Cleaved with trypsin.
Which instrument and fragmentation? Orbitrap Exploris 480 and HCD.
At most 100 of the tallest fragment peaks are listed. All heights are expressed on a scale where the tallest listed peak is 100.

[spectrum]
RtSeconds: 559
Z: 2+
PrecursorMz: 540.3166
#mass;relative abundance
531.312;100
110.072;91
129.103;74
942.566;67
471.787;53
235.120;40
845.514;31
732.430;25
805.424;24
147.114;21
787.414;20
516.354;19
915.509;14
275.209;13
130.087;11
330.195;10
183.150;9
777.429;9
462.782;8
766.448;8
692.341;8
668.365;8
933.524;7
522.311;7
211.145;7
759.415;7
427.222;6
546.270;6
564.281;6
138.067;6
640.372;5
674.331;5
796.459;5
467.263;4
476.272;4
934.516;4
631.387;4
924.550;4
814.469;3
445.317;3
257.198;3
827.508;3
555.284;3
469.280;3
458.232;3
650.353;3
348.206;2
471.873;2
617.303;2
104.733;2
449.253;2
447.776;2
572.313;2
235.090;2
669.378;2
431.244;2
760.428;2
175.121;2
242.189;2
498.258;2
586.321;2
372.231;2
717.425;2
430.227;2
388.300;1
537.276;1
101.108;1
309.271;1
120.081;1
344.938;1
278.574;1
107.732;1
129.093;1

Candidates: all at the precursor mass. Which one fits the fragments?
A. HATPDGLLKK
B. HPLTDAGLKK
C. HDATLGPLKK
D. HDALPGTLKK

Answer B: HPLTDAGLKK.

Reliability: 0.99
Fragment annotation: 101.108 is imm K; 110.072 is imm H; 129.103 is y1-H2O+; 130.087 is y1-NH3+; 147.114 is y1+; 183.150 is internal PL-CO; 211.145 is internal PL; 235.120 is b2+; 242.189 is internal LK; 257.198 is y2-H2O+; 275.209 is y2+; 330.195 is b3-H2O+; 348.206 is b3+; 427.222 is internal PLTD; 431.244 is b4-H2O+; 445.317 is y4+; 449.253 is b4+; 462.782 is y9-H2O++; 467.263 is b9++; 471.787 is y9++; 498.258 is internal PLTDA; 516.354 is y5+; 531.312 is p-H2O++; 546.270 is b5-H2O+; 555.284 is internal PLTDAG; 564.281 is b5+; 617.303 is b6-H2O+; 631.387 is y6+; 674.331 is b7-H2O+; 692.341 is b7+; 732.430 is y7+; 777.429 is a8+; 787.414 is b8-H2O+; 805.424 is b8+; 827.508 is y8-H2O+; 845.514 is y8+; 915.509 is b9-H2O+; 924.550 is y9-H2O+; 933.524 is b9+; 942.566 is y9+